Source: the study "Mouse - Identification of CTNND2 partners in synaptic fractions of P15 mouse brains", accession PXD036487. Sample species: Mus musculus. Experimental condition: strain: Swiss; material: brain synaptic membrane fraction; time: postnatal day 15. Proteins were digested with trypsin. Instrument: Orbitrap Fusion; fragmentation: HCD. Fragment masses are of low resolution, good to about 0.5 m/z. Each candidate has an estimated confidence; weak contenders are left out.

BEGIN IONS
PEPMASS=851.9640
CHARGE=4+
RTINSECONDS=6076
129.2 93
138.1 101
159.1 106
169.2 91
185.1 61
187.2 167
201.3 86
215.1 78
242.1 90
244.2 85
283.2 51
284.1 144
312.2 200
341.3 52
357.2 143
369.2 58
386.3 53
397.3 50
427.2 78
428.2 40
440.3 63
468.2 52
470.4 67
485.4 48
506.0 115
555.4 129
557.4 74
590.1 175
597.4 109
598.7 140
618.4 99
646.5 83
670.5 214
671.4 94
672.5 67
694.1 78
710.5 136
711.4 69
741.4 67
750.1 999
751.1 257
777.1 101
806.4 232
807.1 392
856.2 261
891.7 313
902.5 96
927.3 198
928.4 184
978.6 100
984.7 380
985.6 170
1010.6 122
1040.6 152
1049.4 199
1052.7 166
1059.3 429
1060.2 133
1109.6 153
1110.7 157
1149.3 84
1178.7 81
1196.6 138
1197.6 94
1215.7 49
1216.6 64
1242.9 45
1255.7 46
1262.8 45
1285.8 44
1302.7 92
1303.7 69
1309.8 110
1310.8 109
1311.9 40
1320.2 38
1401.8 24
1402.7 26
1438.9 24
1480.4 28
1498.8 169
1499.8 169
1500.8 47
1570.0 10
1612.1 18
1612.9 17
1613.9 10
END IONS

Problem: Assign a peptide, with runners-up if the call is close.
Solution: TLWRIPENVSLQDAAVLPVSYGTAILAVDHR
ID confidence: 99%
Competing matches: none found

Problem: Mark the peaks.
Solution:
m/z 750.1: y14^2
m/z 984.7: y19^2
m/z 891.7: y17^2
m/z 856.2: y16^2
m/z 806.4: y15^2 or y7-17
m/z 670.5: b5
m/z 312.2: y2
m/z 927.3: y18^2
m/z 1498.8: y14
m/z 1499.8: y14+i
m/z 187.2: a2
m/z 1052.7: y10
m/z 1109.6: b9
m/z 1196.6: b10
m/z 710.5: y6
m/z 555.4: b9^2
m/z 1010.6: b8
m/z 506.0: b8^2
m/z 1309.8: b11
m/z 597.4: y5
m/z 1310.8: b11+i
m/z 159.1: imm. W
m/z 777.1: b13^2
m/z 978.6: y9-17
m/z 618.4: y18^3
m/z 671.4: b5+i
m/z 1197.6: b10+i
m/z 1302.7: y12
m/z 201.3: b3^2
m/z 1178.7: b10-18
m/z 215.1: b2
m/z 427.2: y3
m/z 557.4: b4
m/z 1303.7: y12+i
m/z 711.4: y6+i
m/z 1215.7: y11
m/z 1285.8: y12-17
m/z 1320.2: y25^2
m/z 1402.7: y13+i
m/z 1401.8: y13
m/z 1612.1: y15
m/z 1612.9: y15+i

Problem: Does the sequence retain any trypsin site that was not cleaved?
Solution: 1 left uncut: after R4.

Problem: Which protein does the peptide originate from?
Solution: Quinone oxidoreductase-like protein 2 (Cryzl2, Q3UNZ8), residues 128 to 158.

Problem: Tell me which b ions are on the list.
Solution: b2, b3, b4, b5, b8, b9, b10, b11 and b13.

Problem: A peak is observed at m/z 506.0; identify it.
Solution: Ion b8^2 is the peak at m/z 506.0: the first 8 residues (TLWRIPEN), charge 2+.